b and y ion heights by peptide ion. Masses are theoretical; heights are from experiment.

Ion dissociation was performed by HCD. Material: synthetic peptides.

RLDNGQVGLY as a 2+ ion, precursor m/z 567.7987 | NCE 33
182.081	589	y1
278.646	30	b5++
295.165	130	y2
342.675	70	b6++
352.187	30	y3
385.219	110	b3
392.209	60	b7++
420.720	40	b8++
451.255	20	y4
499.262	40	b4
556.284	60	b5
684.342	579	b6
783.411	200	b7
840.432	999	b8
953.516	280	b9

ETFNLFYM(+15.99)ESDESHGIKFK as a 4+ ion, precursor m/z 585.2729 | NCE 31
147.113	350	y1
231.098	40	b2
294.181	320	y2
365.224	80	y6++
408.740	130	y7++
422.276	180	y3
473.261	160	y8++
492.209	130	b4
529.577	260	y13+++
530.775	200	y9++
574.291	649	y10++
578.599	120	y14+++
592.382	300	y5
605.293	430	b5
638.812	789	y11++
703.331	130	y17+++
712.330	999	y12++
729.441	130	y6
752.361	160	b6
793.861	709	y13++
816.473	110	y7
867.396	220	y14++
945.515	80	y8
1060.542	90	y9
1147.574	100	y10
1276.617	100	y11

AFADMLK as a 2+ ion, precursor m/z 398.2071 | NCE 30
147.113	200	y1
219.113	230	b2
260.197	250	y2
362.689	40	y6++
391.237	250	y3
506.264	200	y4
577.301	999	y5
724.370	220	y6

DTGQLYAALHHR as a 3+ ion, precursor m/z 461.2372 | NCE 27
175.119	90	y1
217.082	270	b2
225.122	30	y3++
281.664	20	y4++
312.178	130	y2
317.183	70	y5++
352.701	150	y6++
402.162	40	b4
434.233	500	y7++
449.237	210	y3
490.775	500	y8++
515.246	20	b5
554.804	110	y9++
562.321	120	y4
583.315	999	y10++
633.358	190	y5
633.839	30	y11++
704.395	260	y6
867.458	180	y7
980.542	70	y8

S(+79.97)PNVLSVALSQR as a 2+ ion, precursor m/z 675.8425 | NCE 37
175.119	150	y1
265.058	150	b2
303.178	30	y2
379.101	120	b3
390.210	120	y3
478.170	70	b4
503.294	120	y4
574.331	330	y5
673.399	220	y6
760.431	819	y7
873.515	999	y8
961.475	20	b9
972.584	659	y9
1086.627	90	y10

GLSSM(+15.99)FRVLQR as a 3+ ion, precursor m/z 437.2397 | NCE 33
171.113	194	b2
175.119	250	y1
303.178	55	y2
409.753	139	y6++
416.262	55	y3
483.271	83	y7++
515.330	83	y4
526.787	166	y8++
570.303	999	y9++

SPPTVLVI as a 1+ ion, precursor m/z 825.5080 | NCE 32
132.102	30	y1
185.092	529	b2
231.170	70	y2
282.145	140	b3
383.193	420	b4
482.261	729	b5
595.345	999	b6
641.423	50	y6
694.413	400	b7
738.476	300	y7

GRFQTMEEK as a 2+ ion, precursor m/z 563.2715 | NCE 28
147.113	363	y1
276.155	454	y2
590.305	91	b5
721.345	272	b6
850.388	999	b7
979.430	636	b8

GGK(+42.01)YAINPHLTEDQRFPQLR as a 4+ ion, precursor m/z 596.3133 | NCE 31
115.050	50	b2
175.119	40	y1
257.161	10	y4++
285.156	629	b3
448.219	20	b4
472.775	999	y7++
513.314	40	y4
513.939	280	y12+++
519.256	40	b5
530.288	50	y8++
546.290	350	y13+++
584.304	80	y14+++
621.999	130	y15+++
645.333	220	y10++
645.678	270	y16+++
660.383	40	y5
700.032	280	y17+++
701.875	300	y11++
770.405	200	y12++
818.931	919	y13++
875.953	350	y14++
932.495	180	y15++
944.542	50	y7
968.013	70	y16++
1049.545	10	y17++

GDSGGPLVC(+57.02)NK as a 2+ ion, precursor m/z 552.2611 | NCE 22
147.113	90	y1
173.056	150	b2
260.088	170	b3
261.156	180	y2
317.109	100	b4
365.699	300	y6++
374.131	330	b5
394.210	190	y7++
421.186	999	y3
422.721	100	y8++
466.237	899	y9++
471.183	10	b6
520.255	390	y4
523.750	50	y10++
584.267	180	b7
633.339	50	y5
683.336	310	b8
730.392	669	y6
787.413	300	y7
843.367	50	b9
844.435	260	y8
931.467	120	y9
957.409	30	b10

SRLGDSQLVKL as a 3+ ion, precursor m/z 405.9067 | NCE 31
132.102	164	y1
244.140	134	b2
260.197	775	y2
308.656	60	b6++
357.224	104	b3
359.265	328	y3
414.246	209	b4
472.349	179	y4
529.273	999	b5
616.305	253	b6
744.363	224	b7
857.448	60	b8

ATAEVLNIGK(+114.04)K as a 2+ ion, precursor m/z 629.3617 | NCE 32
147.113	70	y1
173.092	320	b2
244.129	40	b3
373.172	360	b4
389.251	170	y2
443.279	30	y7++
446.272	639	y3
472.240	120	b5
507.801	20	y8++
543.319	40	y9++
559.356	320	y4
585.324	40	b6
593.843	20	y10++
673.399	689	y5
699.367	20	b7
786.483	999	y6
812.451	20	b8
885.552	529	y7
1014.594	290	y8
1085.631	310	y9

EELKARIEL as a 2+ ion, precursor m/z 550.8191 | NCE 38
132.102	80	y1
259.092	370	b2
261.145	20	y2
364.208	40	b6++
365.235	160	y6++
420.751	50	b7++
421.777	110	y7++
485.272	180	b8++
486.298	20	y8++
530.330	160	y4
601.367	999	y5
727.410	30	b6
729.462	869	y6
840.494	20	b7
842.546	450	y7
969.536	30	b8
971.588	40	y8